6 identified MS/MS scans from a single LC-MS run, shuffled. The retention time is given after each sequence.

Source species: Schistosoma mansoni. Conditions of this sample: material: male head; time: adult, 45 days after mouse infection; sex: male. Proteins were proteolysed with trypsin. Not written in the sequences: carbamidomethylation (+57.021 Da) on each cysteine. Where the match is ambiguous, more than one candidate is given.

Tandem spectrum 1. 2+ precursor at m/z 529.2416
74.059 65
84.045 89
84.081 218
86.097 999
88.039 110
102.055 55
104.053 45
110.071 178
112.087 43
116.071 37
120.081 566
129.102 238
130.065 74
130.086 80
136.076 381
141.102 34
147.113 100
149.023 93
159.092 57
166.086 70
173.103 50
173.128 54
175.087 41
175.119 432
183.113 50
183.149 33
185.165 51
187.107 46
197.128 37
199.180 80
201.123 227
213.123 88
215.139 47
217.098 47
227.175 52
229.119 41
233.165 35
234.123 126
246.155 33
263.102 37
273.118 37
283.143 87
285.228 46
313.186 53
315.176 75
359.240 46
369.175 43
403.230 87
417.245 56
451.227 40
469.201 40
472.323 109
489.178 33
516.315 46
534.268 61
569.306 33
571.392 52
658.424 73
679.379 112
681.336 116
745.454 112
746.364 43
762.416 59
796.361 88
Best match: NFDFMLDR (secure, 99%)
Annotation: [(86.097, "Imm-L/I"), (88.039, "Imm-D"), (104.053, "Imm-M"), (112.087, "Imm-R-NH3"), (120.081, "Imm-F"), (175.119, "y1"), (234.123, "a2"), (273.118, "y2-NH3"), (403.230, "y3"), (534.268, "y4"), (681.336, "y5"), (796.361, "y6")]
Recorded at 111.6 min

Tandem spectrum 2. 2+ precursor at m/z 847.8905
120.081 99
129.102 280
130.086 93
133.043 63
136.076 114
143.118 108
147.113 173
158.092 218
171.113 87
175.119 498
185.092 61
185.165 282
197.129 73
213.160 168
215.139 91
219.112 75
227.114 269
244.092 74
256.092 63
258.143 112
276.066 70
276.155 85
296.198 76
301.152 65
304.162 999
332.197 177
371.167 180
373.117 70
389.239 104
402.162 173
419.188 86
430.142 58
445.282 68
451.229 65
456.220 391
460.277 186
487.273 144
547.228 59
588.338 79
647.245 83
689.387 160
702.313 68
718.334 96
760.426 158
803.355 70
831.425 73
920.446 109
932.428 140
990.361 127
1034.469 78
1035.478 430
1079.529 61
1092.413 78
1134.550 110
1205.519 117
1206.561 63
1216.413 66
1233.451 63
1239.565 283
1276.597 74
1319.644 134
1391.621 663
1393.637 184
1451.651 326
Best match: SRPDCFTLGIEDER (secure, 99%)
Annotation: [(120.081, "Imm-F"), (133.043, "Imm-C(cam)"), (143.118, "int LG-CO"), (158.092, "y1-NH3"), (171.113, "int LG"), (175.119, "y1"), (197.129, "int TL-H2O"), (215.139, "int TL"), (227.114, "b2-NH3"), (276.066, "int DC"), (304.162, "y2"), (373.117, "int PDC"), (402.162, "y3-NH3"), (419.188, "y3"), (456.220, "b4"), (718.334, "y6"), (831.425, "y7"), (1034.469, "b9"), (1079.529, "y9"), (1239.565, "y10"), (1276.597, "b11"), (1391.621, "b12"), (1451.651, "y12")]
Recorded at 80.2 min

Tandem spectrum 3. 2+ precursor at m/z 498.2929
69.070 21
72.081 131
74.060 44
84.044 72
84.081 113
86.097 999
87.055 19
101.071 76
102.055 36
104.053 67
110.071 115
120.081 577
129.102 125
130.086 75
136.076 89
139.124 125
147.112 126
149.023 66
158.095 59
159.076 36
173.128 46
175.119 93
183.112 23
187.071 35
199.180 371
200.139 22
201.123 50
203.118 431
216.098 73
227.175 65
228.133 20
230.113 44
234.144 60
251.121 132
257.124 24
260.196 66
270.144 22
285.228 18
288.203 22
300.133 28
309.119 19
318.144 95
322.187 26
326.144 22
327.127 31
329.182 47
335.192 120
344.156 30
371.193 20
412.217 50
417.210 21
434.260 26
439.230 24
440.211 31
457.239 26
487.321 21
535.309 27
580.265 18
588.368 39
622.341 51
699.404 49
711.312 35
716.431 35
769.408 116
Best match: LIFSTVTSK (secure, 99%)
Annotation: [(72.081, "Imm-V"), (74.060, "Imm-T"), (84.081, "Imm-K-NH3"), (86.097, "Imm-L/I"), (120.081, "Imm-F"), (129.102, "y1-H2O"), (130.086, "y1-NH3"), (147.112, "y1"), (173.128, "int TV-CO"), (183.112, "int TV-H2O"), (199.180, "a2"), (201.123, "int TV"), (227.175, "b2"), (234.144, "y2"), (335.192, "y3"), (434.260, "y4"), (535.309, "y5"), (622.341, "y6"), (769.408, "y7")]
Recorded at 64.4 min

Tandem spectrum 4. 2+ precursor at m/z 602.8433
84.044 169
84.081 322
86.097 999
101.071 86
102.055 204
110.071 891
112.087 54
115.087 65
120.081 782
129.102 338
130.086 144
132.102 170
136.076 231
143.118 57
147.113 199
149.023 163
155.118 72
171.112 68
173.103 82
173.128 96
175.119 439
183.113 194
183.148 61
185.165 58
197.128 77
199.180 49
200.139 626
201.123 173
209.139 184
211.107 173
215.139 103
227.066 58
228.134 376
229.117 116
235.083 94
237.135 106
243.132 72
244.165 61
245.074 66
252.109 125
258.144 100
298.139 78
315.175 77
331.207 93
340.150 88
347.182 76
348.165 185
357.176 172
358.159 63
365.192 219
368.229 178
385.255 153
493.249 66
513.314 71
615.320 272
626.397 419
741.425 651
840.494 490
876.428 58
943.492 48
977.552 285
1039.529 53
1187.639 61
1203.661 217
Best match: LNHVDIQPLR (secure, 99%)
Annotation: [(84.044, "Imm-Q-NH3"), (86.097, "Imm-L/I"), (101.071, "Imm-Q"), (110.071, "Imm-H"), (112.087, "Imm-R-NH3"), (175.119, "y1"), (200.139, "a2"), (201.123, "int DI-CO"), (209.139, "int HV-CO"), (211.107, "b2-NH3"), (228.134, "b2"), (229.117, "int DI"), (237.135, "int HV"), (252.109, "int NH"), (347.182, "b3-H2O"), (348.165, "b3-NH3"), (357.176, "int DIQ"), (365.192, "b3"), (368.229, "y3-NH3"), (385.255, "y3"), (513.314, "y4"), (626.397, "y5"), (741.425, "y6"), (840.494, "y7"), (977.552, "y8")]
Recorded at 51.8 min

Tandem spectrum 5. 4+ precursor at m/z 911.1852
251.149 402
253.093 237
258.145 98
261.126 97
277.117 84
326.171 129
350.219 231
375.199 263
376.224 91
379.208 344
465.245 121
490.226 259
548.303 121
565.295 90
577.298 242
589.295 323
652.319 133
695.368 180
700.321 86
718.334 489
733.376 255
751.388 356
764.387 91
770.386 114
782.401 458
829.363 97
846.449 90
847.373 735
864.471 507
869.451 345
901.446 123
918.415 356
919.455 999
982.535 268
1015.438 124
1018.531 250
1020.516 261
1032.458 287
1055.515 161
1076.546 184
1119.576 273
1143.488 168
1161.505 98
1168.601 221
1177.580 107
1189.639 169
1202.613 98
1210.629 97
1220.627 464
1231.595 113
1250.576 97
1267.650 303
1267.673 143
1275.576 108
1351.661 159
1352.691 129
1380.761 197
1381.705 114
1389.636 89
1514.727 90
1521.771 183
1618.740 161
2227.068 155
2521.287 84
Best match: LHQWSVLPDLFLYRDPNEEEQNAEEVDEAR (secure, 99%)
Annotation: [(251.149, "b2"), (326.171, "int LPD"), (375.199, "y3"), (379.208, "b3"), (490.226, "y4"), (589.295, "y5"), (652.319, "b5"), (700.321, "y6-H2O"), (718.334, "y6"), (733.376, "b6-H2O"), (751.388, "b6"), (829.363, "y7-H2O"), (847.373, "y7"), (864.471, "b7"), (918.415, "y8"), (1015.438, "y17(2+)"), (1032.458, "y9"), (1076.546, "b9"), (1143.488, "y10-NH3"), (1189.639, "b10"), (1389.636, "y23(2+)")]
Recorded at 164.5 min

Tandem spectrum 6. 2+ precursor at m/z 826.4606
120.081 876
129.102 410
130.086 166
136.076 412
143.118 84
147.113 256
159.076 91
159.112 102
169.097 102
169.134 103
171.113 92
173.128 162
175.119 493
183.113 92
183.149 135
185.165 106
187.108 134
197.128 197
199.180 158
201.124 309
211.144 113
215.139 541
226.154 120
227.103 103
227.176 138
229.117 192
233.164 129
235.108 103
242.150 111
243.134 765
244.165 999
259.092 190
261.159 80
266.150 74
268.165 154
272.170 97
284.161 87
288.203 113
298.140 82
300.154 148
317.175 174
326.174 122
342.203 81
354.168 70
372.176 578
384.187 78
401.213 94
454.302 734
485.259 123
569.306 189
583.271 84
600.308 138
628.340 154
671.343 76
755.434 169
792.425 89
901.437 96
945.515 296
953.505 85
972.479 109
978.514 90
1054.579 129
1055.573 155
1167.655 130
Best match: IEELLDAIDSVPLPK (secure, 99%)
Annotation: [(129.102, "y1-H2O"), (130.086, "y1-NH3"), (147.113, "y1"), (215.139, "a2"), (226.154, "y2-H2O"), (243.134, "b2"), (244.165, "y2"), (266.150, "int SVP-H2O"), (284.161, "int SVP"), (300.154, "int LDA"), (342.203, "int LLD"), (354.168, "b3-H2O"), (372.176, "b3"), (454.302, "y4"), (485.259, "b4"), (755.434, "y7"), (1054.579, "y10"), (1167.655, "y11")]
Recorded at 176.6 min